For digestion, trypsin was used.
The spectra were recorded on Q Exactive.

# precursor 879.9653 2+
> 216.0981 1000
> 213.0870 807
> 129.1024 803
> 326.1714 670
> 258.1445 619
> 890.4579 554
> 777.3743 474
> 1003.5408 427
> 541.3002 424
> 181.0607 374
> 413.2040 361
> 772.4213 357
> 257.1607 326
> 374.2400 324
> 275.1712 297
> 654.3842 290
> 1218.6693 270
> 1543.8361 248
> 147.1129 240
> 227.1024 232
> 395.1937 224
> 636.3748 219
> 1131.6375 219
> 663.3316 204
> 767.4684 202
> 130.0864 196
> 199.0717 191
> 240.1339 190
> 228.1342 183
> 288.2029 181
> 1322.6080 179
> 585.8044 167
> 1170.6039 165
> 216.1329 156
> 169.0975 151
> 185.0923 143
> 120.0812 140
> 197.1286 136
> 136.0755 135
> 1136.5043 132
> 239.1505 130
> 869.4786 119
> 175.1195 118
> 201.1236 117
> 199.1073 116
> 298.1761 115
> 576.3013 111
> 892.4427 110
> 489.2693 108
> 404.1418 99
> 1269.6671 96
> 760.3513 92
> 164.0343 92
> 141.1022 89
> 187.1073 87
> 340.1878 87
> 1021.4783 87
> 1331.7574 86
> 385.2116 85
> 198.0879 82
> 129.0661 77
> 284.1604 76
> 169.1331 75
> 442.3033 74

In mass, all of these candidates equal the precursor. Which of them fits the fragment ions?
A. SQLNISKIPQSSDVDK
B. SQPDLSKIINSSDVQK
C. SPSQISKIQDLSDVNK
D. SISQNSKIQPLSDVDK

Option B. The b and y ions that match come to 4 for A, 16 for B, 2 for C and 2 for D.

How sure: near certain
Assignments: 129.1024: y1-H2O, 130.0864: y1-NH3, 147.1129: y1, 185.0923: int. PD-CO, 198.0879: b2-H2O, 199.0717: b2-NH3, 201.1236: int. LS, 213.0870: int. PD, 216.0981: b2, 216.1329: int. SK, 228.1342: int. IN, 257.1607: y2-H2O, 258.1445: y2-NH3, 275.1712: y2, 326.1714: int. PDL, 374.2400: y3, 404.1418: int. NSSD, 413.2040: int. PDLS, 442.3033: int. LSKI, 489.2693: y4, 541.3002: int. PDLSK, 576.3013: y5, 654.3842: int. PDLSKI, 663.3316: y6, 760.3513: y7-NH3, 772.4213: y14^2, 777.3743: y7, 869.4786: b8, 890.4579: y8, 1003.5408: y9, 1131.6375: y10, 1218.6693: y11, 1331.7574: y12, 1543.8361: y14